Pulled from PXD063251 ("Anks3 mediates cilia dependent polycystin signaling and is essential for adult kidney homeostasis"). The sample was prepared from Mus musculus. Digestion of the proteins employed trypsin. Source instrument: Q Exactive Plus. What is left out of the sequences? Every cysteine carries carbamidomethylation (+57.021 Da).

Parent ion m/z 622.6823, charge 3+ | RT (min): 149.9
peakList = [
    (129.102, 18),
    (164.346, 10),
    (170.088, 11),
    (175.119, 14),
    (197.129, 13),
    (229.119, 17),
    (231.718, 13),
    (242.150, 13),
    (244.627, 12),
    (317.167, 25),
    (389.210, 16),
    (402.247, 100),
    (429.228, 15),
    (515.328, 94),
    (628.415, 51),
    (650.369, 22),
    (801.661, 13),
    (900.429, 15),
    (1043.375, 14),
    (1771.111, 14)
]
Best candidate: LLDSVEQDPGALLLGAVR
ID confidence: 90%
Other candidates: none in contention
Chemical formula: C82H140N22O27; Theoretical neutral mass: 1865.0258 Da; Precursor error: -0.4 ppm; Share of listed intensity explained: 64%; Bonds covered: 6 of 17; From protein: Vacuolar fusion protein MON1 homolog B (Mon1b, Q8BMQ8); Residues: 238-255; Protein's organism: Mus musculus; Residues the ladder does not order: L1-S4, V5-D8, P9-L12, G15-V17
Annotation: y1 = 175.119, internal-LD = 229.119, internal-GAL = 242.150, y4 = 402.247, b4 = 429.228, y5 = 515.328, y6 = 628.415, b8 = 900.429